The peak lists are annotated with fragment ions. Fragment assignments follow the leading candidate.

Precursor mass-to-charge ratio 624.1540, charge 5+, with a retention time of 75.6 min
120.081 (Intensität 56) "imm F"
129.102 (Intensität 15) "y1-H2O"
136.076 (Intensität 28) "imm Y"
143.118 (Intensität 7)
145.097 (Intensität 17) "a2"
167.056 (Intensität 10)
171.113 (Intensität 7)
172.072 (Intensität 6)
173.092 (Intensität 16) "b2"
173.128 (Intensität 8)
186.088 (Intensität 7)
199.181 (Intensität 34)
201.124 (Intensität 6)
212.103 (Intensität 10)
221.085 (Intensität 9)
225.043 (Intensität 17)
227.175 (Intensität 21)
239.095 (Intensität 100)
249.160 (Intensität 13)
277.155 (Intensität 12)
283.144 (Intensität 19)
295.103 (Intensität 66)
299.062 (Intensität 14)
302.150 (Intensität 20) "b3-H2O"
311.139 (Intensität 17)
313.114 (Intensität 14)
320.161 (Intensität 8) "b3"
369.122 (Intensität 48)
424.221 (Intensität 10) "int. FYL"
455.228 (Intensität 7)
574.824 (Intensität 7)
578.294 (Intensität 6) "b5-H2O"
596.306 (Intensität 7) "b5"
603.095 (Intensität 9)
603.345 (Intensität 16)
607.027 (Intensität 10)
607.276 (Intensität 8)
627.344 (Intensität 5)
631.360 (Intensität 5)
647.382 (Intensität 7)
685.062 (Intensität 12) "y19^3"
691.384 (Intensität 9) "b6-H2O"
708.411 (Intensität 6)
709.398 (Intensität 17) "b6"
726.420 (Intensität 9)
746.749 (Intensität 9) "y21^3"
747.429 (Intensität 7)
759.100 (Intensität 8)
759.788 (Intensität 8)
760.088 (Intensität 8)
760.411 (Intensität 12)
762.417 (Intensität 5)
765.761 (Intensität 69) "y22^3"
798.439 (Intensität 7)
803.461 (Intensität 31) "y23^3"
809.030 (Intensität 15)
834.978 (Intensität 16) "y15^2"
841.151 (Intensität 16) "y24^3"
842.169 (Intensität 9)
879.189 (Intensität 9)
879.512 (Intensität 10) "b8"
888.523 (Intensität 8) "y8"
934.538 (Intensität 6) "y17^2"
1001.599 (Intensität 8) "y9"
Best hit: ATFYLLIGNANAAKPDLDKVISLKEANVK
How sure: high
Formula: C142H234N36O42
Precursor mass error: +1.8 ppm
Explained intensity: 39%
Source protein: Mitochondrial import receptor subunit TOM70 (TOMM70, O94826)
Taxon: Homo sapiens

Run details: The sample comes from Homo sapiens. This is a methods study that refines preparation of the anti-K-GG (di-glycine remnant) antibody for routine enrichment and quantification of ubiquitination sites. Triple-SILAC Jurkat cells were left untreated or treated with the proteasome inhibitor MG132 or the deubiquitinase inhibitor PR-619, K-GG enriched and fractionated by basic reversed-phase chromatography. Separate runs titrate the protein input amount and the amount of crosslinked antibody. Conditions of this sample: strain: Jurkat; extract: K-GG peptide immunoprecipitation; method: SILAC triple labelling (light/medium/heavy), basic reversed-phase fractionation; fraction: basic reversed-phase fraction 2. The digest was prepared with trypsin. Acquired with HCD fragmentation.